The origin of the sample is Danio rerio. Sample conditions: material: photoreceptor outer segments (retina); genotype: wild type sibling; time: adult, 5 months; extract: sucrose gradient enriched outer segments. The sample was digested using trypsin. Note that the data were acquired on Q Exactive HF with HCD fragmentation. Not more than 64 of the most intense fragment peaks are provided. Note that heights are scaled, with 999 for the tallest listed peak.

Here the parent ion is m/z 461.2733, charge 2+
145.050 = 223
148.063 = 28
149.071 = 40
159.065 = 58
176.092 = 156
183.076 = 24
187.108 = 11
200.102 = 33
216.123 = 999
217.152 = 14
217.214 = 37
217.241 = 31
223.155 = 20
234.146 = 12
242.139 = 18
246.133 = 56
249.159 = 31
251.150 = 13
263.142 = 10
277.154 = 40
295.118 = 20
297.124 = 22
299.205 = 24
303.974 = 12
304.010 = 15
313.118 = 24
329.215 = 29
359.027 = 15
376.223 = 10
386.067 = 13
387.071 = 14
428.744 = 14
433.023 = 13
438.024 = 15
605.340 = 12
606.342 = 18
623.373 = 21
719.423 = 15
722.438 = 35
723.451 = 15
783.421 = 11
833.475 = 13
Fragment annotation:
m/z 234.146: y2
m/z 623.373: y5
m/z 722.438: y6
m/z 200.102: b2
m/z 329.215: y3-H2O
m/z 606.342: y5-NH3
m/z 833.475: y7-NH3
m/z 183.076: b2-NH3
Candidate peptides: {"AQVYILSK": 0.90}
Molecular formula: C43H72N10O12
Error: -1.2 ppm
Intensity explained: 8%
Backbone bonds with an ion: 3 of 7
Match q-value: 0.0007
Order not fixed by the main ion series: A1-Q2, Y4-L6, S7-K8